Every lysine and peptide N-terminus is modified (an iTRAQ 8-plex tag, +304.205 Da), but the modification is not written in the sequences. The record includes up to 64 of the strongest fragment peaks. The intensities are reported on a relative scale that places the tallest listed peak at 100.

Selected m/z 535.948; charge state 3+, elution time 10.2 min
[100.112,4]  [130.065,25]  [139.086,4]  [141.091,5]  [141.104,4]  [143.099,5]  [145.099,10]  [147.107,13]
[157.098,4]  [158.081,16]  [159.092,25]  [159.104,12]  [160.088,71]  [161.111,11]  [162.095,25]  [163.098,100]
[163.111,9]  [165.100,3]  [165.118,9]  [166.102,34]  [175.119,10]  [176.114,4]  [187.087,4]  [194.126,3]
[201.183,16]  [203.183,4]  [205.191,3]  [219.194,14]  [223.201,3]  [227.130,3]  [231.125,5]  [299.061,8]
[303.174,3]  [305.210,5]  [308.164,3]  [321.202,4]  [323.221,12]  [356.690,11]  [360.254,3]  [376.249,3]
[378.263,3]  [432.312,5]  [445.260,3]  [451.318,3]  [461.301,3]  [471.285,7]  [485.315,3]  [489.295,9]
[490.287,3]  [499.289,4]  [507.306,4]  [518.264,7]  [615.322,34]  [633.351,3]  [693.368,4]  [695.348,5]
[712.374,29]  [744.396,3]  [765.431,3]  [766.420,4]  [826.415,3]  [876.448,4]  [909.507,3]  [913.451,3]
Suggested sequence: TTWSNPPSQGAR
Confidence in the match: 99%
Mods: only the fixed ones
Formula: C62[13C]7H108N21[15N]O22
Intensity explained: 24%
Bonds covered: 8 of 11
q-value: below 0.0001
Neutral mass: 1604.822 Da
Ion assignments: 175.119: y1; 303.174: y3; 518.264: y5; 615.322: y6; 308.164: y6++; 712.374: y7; 356.690: y7++; 826.415: y8; 913.451: y9; 507.306: b2; 695.348: y7-NH3; 489.295: b2-H2O; 876.448: b5-H2O; 378.263: a1; 159.092: W immonium; 305.210: intact tag

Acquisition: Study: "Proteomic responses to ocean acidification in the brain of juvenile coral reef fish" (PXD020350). Source organism: Acanthochromis polyacanthus. Sample details: material: whole brain; time: juvenile, 5 weeks old; extract: protein, tryptic peptides, SCX fractionated; mixed channels: control and elevated CO2 (short-term, long-term, inter-generational) for sensitive and tolerant parental phenotypes. The sample was digested using trypsin. Acquired on Q Exactive HF.